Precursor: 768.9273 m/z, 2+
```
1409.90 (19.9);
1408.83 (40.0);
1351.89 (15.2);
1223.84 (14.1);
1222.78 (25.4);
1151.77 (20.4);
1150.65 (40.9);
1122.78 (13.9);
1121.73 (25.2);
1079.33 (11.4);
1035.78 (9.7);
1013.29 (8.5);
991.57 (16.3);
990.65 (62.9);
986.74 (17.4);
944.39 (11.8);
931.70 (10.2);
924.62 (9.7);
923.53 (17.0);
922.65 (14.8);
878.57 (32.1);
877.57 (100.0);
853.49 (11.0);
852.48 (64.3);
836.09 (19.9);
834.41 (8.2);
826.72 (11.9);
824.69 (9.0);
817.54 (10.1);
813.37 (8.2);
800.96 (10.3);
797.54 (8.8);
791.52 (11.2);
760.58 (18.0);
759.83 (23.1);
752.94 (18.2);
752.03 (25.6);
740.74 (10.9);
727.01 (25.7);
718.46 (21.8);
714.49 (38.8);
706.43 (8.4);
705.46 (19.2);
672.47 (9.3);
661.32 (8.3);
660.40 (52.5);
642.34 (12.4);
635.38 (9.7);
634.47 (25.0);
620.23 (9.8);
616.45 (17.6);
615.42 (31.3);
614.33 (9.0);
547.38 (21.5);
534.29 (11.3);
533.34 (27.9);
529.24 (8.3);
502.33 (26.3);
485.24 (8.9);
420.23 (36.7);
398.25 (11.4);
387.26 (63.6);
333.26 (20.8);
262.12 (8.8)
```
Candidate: KGETMIYVIDVLR (99%)
Modified residues: none
Theoretical neutral mass: 1535.8382 Da
Intensity explained: 55%
Observed mass: 1535.840 Da
Fragment ions: [(877.57, "y7"), (387.26, "y3"), (990.65, "y8"), (660.40, "b6"), (1150.65, "b10"), (1408.83, "y12"), (714.49, "y6"), (878.57, "y7 iso1"), (615.42, "y5"), (502.33, "y4"), (1222.78, "y10"), (1121.73, "y9"), (759.83, "parent-H2O 2+"), (547.38, "b5"), (1151.77, "b10 iso1"), (1409.90, "y12 iso1"), (991.57, "y8 iso1"), (1351.89, "y11"), (922.65, "b8"), (1223.84, "y10 iso1"), (1122.78, "y9 iso1"), (642.34, "b6-H2O"), (398.25, "b4-H2O"), (661.32, "b6 iso1"), (529.24, "b5-H2O")]

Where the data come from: Organism: Cutibacterium granulosum DSM 20700. The proteins underwent trypsin digestion. Peptides were fragmented with CID and the spectra were recorded on Orbitrap Fusion Lumos. MS2 resolution: low (0.5 m/z tolerance).